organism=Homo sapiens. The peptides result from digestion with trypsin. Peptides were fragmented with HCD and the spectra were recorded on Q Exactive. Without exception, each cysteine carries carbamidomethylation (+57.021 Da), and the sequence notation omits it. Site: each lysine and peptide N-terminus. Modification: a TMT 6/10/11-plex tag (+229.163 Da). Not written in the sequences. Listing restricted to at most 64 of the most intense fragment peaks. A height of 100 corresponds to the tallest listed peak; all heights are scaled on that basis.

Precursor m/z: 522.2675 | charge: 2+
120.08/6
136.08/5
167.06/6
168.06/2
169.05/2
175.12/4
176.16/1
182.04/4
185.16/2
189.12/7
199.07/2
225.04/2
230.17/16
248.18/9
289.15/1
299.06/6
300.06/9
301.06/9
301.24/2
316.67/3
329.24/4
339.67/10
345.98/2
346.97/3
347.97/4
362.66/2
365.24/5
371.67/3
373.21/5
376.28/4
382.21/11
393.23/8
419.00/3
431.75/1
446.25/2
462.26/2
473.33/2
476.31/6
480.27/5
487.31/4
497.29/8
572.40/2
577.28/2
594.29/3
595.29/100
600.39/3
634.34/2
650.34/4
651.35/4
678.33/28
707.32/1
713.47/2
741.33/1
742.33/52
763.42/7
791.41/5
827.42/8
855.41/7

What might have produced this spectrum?
YSDM[Oxidation]IVA, highly likely

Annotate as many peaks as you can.
595.29 -> b3+, 742.33 -> b4+, 678.33 -> b4-CH4SO+, 230.17 -> intact tag, 827.42 -> a5+, 393.23 -> b1+, 189.12 -> y2+, 855.41 -> b5+, 365.24 -> a1+, 480.27 -> b2+, 791.41 -> b5-CH4SO+, 136.08 -> immonium Y, 462.26 -> b2-H2O+, 577.28 -> b3-H2O+

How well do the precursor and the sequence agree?
Expected m/z 522.2677; deviation -0.3 ppm.

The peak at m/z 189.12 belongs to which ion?
The peak at m/z 189.12 is assigned to y2+, which represents the last 2 residues (VA), charge 1+.